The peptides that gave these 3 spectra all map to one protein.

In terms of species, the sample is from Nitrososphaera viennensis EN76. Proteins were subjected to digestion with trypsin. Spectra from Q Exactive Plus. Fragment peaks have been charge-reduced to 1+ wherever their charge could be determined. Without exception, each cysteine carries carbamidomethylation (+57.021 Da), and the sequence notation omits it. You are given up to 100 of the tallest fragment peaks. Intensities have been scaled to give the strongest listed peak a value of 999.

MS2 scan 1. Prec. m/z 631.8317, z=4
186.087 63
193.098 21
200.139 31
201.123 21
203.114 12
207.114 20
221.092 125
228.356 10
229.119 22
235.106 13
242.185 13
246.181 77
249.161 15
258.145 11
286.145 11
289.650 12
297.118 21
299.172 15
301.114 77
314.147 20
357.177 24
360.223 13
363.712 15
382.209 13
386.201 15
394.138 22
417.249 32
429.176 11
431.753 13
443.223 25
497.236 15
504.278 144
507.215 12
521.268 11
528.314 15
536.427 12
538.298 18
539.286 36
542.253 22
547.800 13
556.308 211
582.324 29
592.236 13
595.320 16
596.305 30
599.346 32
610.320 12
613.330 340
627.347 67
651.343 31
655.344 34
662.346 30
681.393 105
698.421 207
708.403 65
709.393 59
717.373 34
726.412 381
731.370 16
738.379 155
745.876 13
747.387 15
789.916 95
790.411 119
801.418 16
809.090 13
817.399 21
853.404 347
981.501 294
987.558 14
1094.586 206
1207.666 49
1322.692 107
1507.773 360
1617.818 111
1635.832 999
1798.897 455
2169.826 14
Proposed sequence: VAKEQGLYGAGQDLLKDSFSGNVK
Assignment confidence: 99%
Peak labels: 246.18 = y2 +VK, 360.22 = y3 +N, 417.25 = y4 +G, 504.28 = y5 +S, 651.34 = y6 +F, 738.38 = y7 +S, 853.40 = y8 +D, 981.50 = y9 +K, 1094.59 = y10 +L, 547.80 = y10++, 1207.67 = y11 +L, 1322.69 = y12 +D, 1507.77 = y14 +GQ, 789.92 = y15++ +A, 1635.83 = y16 +G, 1798.90 = y17 +Y, 809.09 = y23+++, 556.31 = b5, 613.33 = b6 +G, 726.41 = b7 +L, 363.71 = b7++, 717.37 = y13-NH3++, 745.88 = y14-NH3++, 1617.82 = y16-H2O, 538.30 = b5-H2O, 539.29 = b5-NH3, 595.32 = b6-H2O, 708.40 = b7-H2O, 709.39 = b7-NH3, 528.31 = a5, 698.42 = a7, 186.09 = internal-QG, 193.10 = internal-YG-CO, 200.14 = internal-AK, 201.12 = internal-DL-CO, 207.11 = internal-SF-CO, 221.09 = internal-YG, 229.12 = internal-DL, 235.11 = internal-SF, 242.19 = internal-LK, 258.15 = internal-KE, 299.17 = internal-QGL, 301.11 = internal-GQD, 314.15 = internal-GAGQ, 357.18 = internal-QDL, 386.20 = internal-KEQ, 443.22 = internal-KEQG, 790.41 = y15++ M+1

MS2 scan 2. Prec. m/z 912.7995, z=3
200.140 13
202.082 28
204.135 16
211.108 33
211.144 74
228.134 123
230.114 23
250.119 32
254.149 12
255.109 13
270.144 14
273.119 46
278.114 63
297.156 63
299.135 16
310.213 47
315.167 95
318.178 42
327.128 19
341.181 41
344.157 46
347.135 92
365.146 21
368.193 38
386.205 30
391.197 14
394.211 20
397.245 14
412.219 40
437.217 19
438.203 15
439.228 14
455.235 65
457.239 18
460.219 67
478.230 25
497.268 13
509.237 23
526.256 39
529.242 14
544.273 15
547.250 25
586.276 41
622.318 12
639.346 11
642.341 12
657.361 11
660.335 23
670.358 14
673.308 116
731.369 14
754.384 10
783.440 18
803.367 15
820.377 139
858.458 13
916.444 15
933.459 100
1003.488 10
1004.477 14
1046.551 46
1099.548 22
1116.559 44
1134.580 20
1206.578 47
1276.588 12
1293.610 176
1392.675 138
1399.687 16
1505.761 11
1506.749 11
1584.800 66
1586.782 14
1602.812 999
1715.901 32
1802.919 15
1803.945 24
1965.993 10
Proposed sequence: LNSAASLNYSIPIVSCLLFSMHNGK
Assignment confidence: 99%
Peak labels: 204.14 = y2 +GK, 318.18 = y3 +N, 455.24 = y4 +H, 586.28 = y5 +M, 673.31 = y6 +S, 820.38 = y7 +F, 933.46 = y8 +L, 1046.55 = y9 +L, 1206.58 = y10 +C, 1293.61 = y11 +S, 1392.68 = y12 +V, 1505.76 = y13 +I, 1602.81 = y14 +P, 1715.90 = y15 +I, 858.46 = y15++, 1802.92 = y16 +S, 1965.99 = y17 +Y, 228.13 = b2 +LN, 315.17 = b3 +S, 386.21 = b4 +A, 457.24 = b5 +A, 544.27 = b6 +S, 657.36 = b7 +L, 1134.58 = b11, 1803.95 = b17, 1276.59 = y11-NH3, 1584.80 = y14-H2O, 211.11 = b2-NH3, 297.16 = b3-H2O, 368.19 = b4-H2O, 439.23 = b5-H2O, 526.26 = b6-H2O, 639.35 = b7-H2O, 916.44 = b9-H2O, 1003.49 = b10-H2O, 1004.48 = b10-NH3, 1116.56 = b11-H2O, 200.14 = a2, 202.08 = internal-NS, 211.14 = internal-IP, 230.11 = internal-SAA, 250.12 = internal-NY-CO, 255.11 = internal-NSA-H2O, 273.12 = internal-NSA, 278.11 = internal-NY, 310.21 = internal-PIV, 344.16 = internal-NSAA, 347.14 = internal-NYS-H2O, 365.15 = internal-NYS, 391.20 = internal-LNY, 397.25 = internal-PIVS, 478.23 = internal-SLNY, 670.36 = internal-PIVSCL

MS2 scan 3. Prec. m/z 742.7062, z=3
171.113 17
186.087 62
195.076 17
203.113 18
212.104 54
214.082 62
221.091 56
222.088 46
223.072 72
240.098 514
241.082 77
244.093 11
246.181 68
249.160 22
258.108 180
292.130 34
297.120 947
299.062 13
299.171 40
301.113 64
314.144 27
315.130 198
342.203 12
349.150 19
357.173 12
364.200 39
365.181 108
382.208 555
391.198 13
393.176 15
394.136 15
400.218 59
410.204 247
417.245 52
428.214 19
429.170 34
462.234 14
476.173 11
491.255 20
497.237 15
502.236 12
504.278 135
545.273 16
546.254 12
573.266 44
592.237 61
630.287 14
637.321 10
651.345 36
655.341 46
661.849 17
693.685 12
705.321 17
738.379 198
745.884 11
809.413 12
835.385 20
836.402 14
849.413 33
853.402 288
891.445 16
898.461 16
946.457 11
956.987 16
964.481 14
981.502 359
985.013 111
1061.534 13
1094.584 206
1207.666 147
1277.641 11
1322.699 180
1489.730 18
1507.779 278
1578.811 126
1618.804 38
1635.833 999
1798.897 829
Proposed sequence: EQGLYGAGQDLLKDSFSGNVK
Assignment confidence: 99%
Peak labels: 246.18 = y2 +VK, 417.25 = y4 +GN, 504.28 = y5 +S, 651.35 = y6 +F, 738.38 = y7 +S, 853.40 = y8 +D, 981.50 = y9 +K, 491.26 = y9++, 1094.58 = y10 +L, 1207.67 = y11 +L, 1322.70 = y12 +D, 661.85 = y12++, 1507.78 = y14 +GQ, 1578.81 = y15 +A, 1635.83 = y16 +G, 1798.90 = y17 +Y, 985.01 = y19++ +GL, 258.11 = b2 +EQ, 315.13 = b3 +G, 428.21 = b4 +L, 400.22 = y4-NH3, 835.39 = y8-H2O, 964.48 = y9-NH3, 745.88 = y14-NH3++, 1618.80 = y16-NH3, 809.41 = y16-H2O++, 891.45 = y17-NH3++, 240.10 = b2-H2O, 241.08 = b2-NH3, 297.12 = b3-H2O, 410.20 = b4-H2O, 573.27 = b5-H2O, 630.29 = b6-H2O, 171.11 = internal-GL, 186.09 = internal-QG, 221.09 = internal-YG, 244.09 = internal-QD, 292.13 = internal-YGA, 299.17 = internal-QGL, 301.11 = internal-GQD, 314.14 = internal-GAGQ, 342.20 = internal-DLL, 349.15 = internal-YGAG, 391.20 = internal-GLYG, 462.23 = internal-QGLY

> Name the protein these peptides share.
Fructose-1,6-bisphosphate aldolase/phosphatase (fbp, A0A060HR72).

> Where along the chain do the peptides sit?
VAKEQGLYGAGQDLLKDSFSGNVK (82-105), EQGLYGAGQDLLKDSFSGNVK (85-105), LNSAASLNYSIPIVSCLLFSMHNGK (276-300).

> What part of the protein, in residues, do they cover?
In residues: 49 of 374, or 13%.